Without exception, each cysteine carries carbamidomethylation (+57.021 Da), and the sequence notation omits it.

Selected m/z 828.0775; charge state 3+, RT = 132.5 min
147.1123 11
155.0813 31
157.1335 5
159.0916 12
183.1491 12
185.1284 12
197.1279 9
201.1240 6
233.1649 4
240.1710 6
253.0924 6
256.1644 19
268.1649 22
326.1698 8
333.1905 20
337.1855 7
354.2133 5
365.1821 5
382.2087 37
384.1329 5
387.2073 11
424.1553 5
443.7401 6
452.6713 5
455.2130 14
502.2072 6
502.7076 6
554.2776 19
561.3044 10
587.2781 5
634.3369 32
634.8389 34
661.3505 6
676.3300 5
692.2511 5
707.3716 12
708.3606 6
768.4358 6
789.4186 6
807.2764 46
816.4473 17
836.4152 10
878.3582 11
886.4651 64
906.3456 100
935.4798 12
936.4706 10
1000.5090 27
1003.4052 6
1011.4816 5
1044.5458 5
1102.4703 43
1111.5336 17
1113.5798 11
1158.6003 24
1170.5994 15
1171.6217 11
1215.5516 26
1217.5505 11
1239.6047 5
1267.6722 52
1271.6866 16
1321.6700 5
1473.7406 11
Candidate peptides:
- MYEMHDVPVLPGLNPLDEVWK (99%)
Mods: none
Chemical formula: C114H172N26O32S2
Mass error: +1.4 ppm
Share of listed intensity explained: 71%
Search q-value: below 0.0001
Species: Bdellovibrio bacteriovorus
Precursor neutral mass: 2481.211 Da
Order not fixed by the main ion series: M1-E3, M4-H5, E18-V19
Fragment matches: y1 (147.1123) | internal-PG (155.0813) | immonium W (159.0916) | internal-VP (197.1279) | internal-HD (253.0924) | internal-LPG (268.1649) | internal-PLD (326.1698) | y2 (333.1905) | internal-PGLN (382.2087) | internal-MHD (384.1329) | b3 (424.1553) | y7++ (443.7401) | internal-PLDE (455.2130) | b8++ (502.2072) | b8++ iso1 (502.7076) | internal-PLDEV (554.2776) | y4 (561.3044) | y11++ (634.3369) | y11++ iso1 (634.8389) | y5 (676.3300) | b5 (692.2511) | y6 (789.4186) | b6 (807.2764) | a7 (878.3582) | y7 (886.4651) | b7 (906.3456) | y8 (1000.5090) | b8 (1003.4052) | b9 (1102.4703) | y9 (1113.5798) | y10 (1170.5994) | b10 (1215.5516) | y11 (1267.6722)

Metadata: Experimental condition: organism: Bdellovibrio bacteriovorus; material: cells; extract: whole cell extract; method: Q Exactive, HCD, 120 min gradient. Digestion protease: trypsin. Fragmentation technique: HCD.